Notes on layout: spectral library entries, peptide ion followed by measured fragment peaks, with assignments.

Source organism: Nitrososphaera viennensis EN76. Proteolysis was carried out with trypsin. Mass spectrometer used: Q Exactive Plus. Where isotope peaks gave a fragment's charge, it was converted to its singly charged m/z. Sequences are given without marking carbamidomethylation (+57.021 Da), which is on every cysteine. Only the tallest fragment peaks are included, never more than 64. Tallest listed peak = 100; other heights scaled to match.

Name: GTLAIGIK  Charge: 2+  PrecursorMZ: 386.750
57.0707=8, 69.0455=4, 69.9975=1, 71.0862=10, 74.0608=7 (immonium T),
74.5963=1, 80.0502=7, 84.0814=4 (immonium K-NH3), 86.0607=19, 86.0970=100 (immonium L/I),
97.4158=2, 113.0715=18, 127.5404=1, 129.1024=12 (y1-H2O), 130.0864=7 (y1-NH3),
131.0815=36 (a2), 133.2978=1, 141.0657=2 (b2-H2O), 143.1178=2, 145.1107=1,
147.1129=23 (y1), 157.1333=6 (internal LA-CO), 159.0766=21 (b2), 185.1289=4 (internal LA), 187.1441=6,
223.1030=1, 226.1550=3, 233.1168=1, 240.0956=2, 242.1500=6 (internal AIG),
254.1496=13 (b3-H2O), 257.2474=16, 260.1963=2 (y2), 272.1602=2 (b3), 273.1266=1,
317.2180=23 (y3), 327.2388=6, 355.2334=7 (internal LAIG), 377.7475=2 (precursor-H2O++), 430.3017=17 (y4),
501.3383=37 (y5), 613.4704=1, 614.4221=17 (y6)
Match probability: 0.99

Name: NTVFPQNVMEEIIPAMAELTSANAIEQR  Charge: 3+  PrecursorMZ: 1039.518
216.0980=13 (b2), 287.1713=7 (a3), 294.1807=8, 297.1565=12 (b3-H2O), 300.1356=19 (internal PAM),
303.1771=20 (y2), 315.1661=27 (b3), 332.1270=6 (internal MAE), 340.1619=6 (internal PQN), 371.1751=17 (internal PAMA),
403.1819=6, 432.2202=29 (y3), 439.2308=10 (internal PQNV), 462.2350=12 (b4), 472.2224=6,
484.2387=6, 500.2172=33 (internal PAMAE), 502.2523=15, 545.3044=10 (y4), 583.3043=7,
586.2933=9, 593.3271=7, 601.3213=21, 613.3017=16 (internal PAMAEL), 616.3433=10 (y5),
699.3204=7, 714.3881=13, 730.3851=30 (y6), 763.4321=28, 770.4052=9,
801.4179=54 (y7), 801.9008=6, 828.3531=16, 869.4694=11, 876.5253=10,
877.5171=6, 883.4321=12 (b8-NH3), 888.4540=69 (y8), 900.4639=15 (b8), 941.4355=17,
947.5577=15, 969.4966=7, 989.5018=79 (y9), 1014.5808=26, 1034.5898=21,
1036.5590=6, 1037.5237=6, 1054.5214=22, 1082.5719=9, 1088.5138=7,
1102.5842=35 (y10), 1147.6689=17, 1201.5946=9, 1231.6219=24 (y11), 1246.7356=6,
1289.5781=26 (b11), 1302.6683=29 (y12), 1385.6448=6 (b12-NH3), 1402.6755=20 (b12), 1433.7036=11 (y13),
1498.7252=6 (b13-NH3), 1515.7397=12 (b13), 1534.8586=9, 1601.7924=100 (y15)
Match probability: 0.99

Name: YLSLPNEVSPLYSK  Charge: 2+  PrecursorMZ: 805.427
129.1022=3 (y1-H2O), 136.0757=44 (immonium Y), 147.1128=2 (y1), 173.1286=5 (internal LS-CO), 201.1238=4 (internal LS),
211.1439=2 (internal LP), 212.1033=7 (internal PN), 234.1443=8 (y2), 249.1596=45 (a2), 277.1545=40 (b2),
296.1963=2, 298.1769=1 (internal SLP), 341.1454=7 (internal PNE), 346.1760=55 (b3-H2O), 364.1863=42 (b3),
374.2061=2 (internal PLY), 395.1918=2, 397.2068=6 (y3), 431.2635=5, 440.2143=6 (internal PNEV),
449.2761=3, 459.2591=7 (b4-H2O), 461.2407=3 (internal SPLY), 527.2467=4 (internal PNEVS), 589.3350=1 (y5-H2O),
607.3443=29 (y5), 623.8397=2 (y11++), 694.3765=24 (y6), 737.3856=2, 793.4457=7 (y7),
900.4413=5, 922.4819=4 (y8), 1036.5392=6 (y9), 1115.5768=2 (y10-H2O), 1116.5684=3,
1133.5826=100 (y10), 1246.6680=4 (y11), 1333.6996=16 (y12)
Match probability: 0.99

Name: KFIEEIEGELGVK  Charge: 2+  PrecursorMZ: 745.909
120.0812=7 (immonium F), 129.1023=100 (y1-H2O), 130.0860=8 (y1-NH3), 147.1127=18 (y1), 175.1195=1,
183.1493=6, 187.0706=2 (internal EG), 197.1650=7, 211.1440=5, 213.1228=1,
223.2288=2, 231.1493=10, 233.1638=8 (internal FI-CO), 243.1337=4 (internal IE), 246.1812=3 (y2),
248.1760=1 (a2), 258.1600=6 (b2-H2O), 259.1442=5 (b2-NH3), 261.1589=2 (internal FI), 276.1703=15 (b2),
301.1289=9, 303.2020=11 (y3), 310.2118=2, 359.2042=1, 361.2585=2 (a3),
371.2443=11 (b3-H2O), 372.1757=4 (internal IEE), 389.2543=10 (b3), 390.2024=4 (internal FIE), 416.2867=13 (y4),
495.8441=1, 501.2726=1 (b4-NH3), 518.2971=4 (b4), 545.3720=1, 602.3480=12 (y6),
629.3281=2 (b5-H2O), 647.3397=4 (b5), 695.4386=2, 713.3706=1, 731.3964=14 (y7),
737.3977=2 (precursor-NH3++), 760.4164=3 (b6), 790.5098=4, 808.5257=1, 844.4780=12 (y8),
889.4550=2, 962.4664=5, 973.5197=19 (y9), 1061.5355=3, 1075.5338=7 (b9),
1084.5753=1, 1102.5640=35 (y10), 1160.6042=4, 1215.6459=43 (y11), 1245.6285=6 (b11),
1344.6993=1 (b12), 1362.7115=30 (y12), 1490.8134=40 (precursor)
Match probability: 0.99

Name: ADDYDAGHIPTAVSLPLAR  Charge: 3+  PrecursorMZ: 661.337
141.0657=17, 159.0766=15 (a2), 173.1288=6 (internal SL-CO), 175.1191=8 (y1), 181.0970=3 (internal PT-H2O),
183.1500=1 (internal IP-CO), 187.0715=28 (b2), 195.0876=4 (internal GH), 199.1083=3 (internal PT), 201.1232=2 (internal SL),
211.1449=3 (internal IP), 228.6508=4 (y4++), 231.0605=1 (internal DD), 246.1544=2 (y2), 251.1021=8 (internal DY-CO),
266.1245=8 (internal AGH), 270.1443=1 (internal PTA), 279.0971=4 (internal DY), 282.1808=2 (internal PLA), 284.0934=1,
302.0982=25 (b3), 308.1715=7 (internal GHI), 353.1562=2, 379.2075=6 (internal AGHI), 381.1512=13 (internal DAGH),
419.1558=2, 437.1666=3 (a4), 439.2659=7 (y4-NH3), 456.2932=100 (y4), 465.1615=1 (b4),
466.2404=2, 494.2341=11, 513.3159=2, 544.2164=3, 551.3184=1,
569.3760=12 (y5), 615.3214=1, 621.3318=1, 631.2463=3, 632.3861=15,
656.4089=80 (y6), 657.2984=7, 659.2401=5, 674.3267=2, 744.3363=2,
746.2789=2, 755.4802=22 (y7), 772.3253=6, 774.2651=1, 817.3116=3 (a8),
826.5146=13 (y8), 845.3025=16 (b8), 845.4465=1, 887.3530=3, 927.5540=7 (y9),
930.4139=1, 931.3992=1, 958.3876=33 (b9), 1006.6037=7 (y10-H2O), 1024.6154=80 (y10),
1137.6982=8 (y11), 1156.4926=2 (b11), 1227.5232=8 (b12), 1395.6281=2 (b14-H2O)
Match probability: 0.99

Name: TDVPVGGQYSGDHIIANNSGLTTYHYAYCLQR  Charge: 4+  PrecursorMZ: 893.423
254.1502=6 (internal PVG), 270.1439=2, 288.1552=3 (a3), 301.1300=3 (internal YH), 311.1702=1 (internal PVGG),
314.1347=1, 316.1507=15 (b3), 340.1509=2, 413.2021=6 (b4), 416.2612=1 (y3),
439.2291=4 (internal PVGGQ), 576.2916=6 (y4), 602.2930=3 (internal PVGGQY), 637.2903=3 (y9++), 648.3218=3,
738.3364=3 (y11++), 740.3561=3, 802.3129=4, 810.3892=25 (y6), 823.3952=4 (y13++),
834.3840=2, 861.3735=8, 885.4241=1 (y23+++), 915.3970=3, 970.4404=8,
973.4554=33 (y7), 998.4333=39, 1021.4682=12, 1028.4702=1, 1029.4871=1,
1064.5070=1 (y18-NH3++), 1081.1722=2, 1083.5144=2, 1097.4972=2, 1110.5145=36 (y8),
1142.5483=2, 1198.0760=3 (y20++), 1224.5969=11, 1273.5814=14 (y9), 1285.1078=1,
1327.6086=3 (y23++), 1328.1444=2, 1330.6649=4, 1374.6304=9 (y10), 1409.6624=5,
1475.6729=16 (y11), 1523.7185=1, 1732.7994=5 (y14), 1846.8724=7 (y15), 1960.8990=15 (y16),
2031.9374=34 (y17), 2127.9829=4 (y18-NH3), 2145.0188=42 (y18), 2258.0874=10 (y19), 2395.1414=1,
2395.1780=7 (y20), 2655.2422=6, 3002.3752=9 (y26), 3042.3909=8 (y27-NH3), 3059.4155=66 (y27),
3158.4680=27 (y28), 3237.5234=9 (y29-H2O), 3255.5271=100 (y29), 3257.5049=5
Match probability: 0.99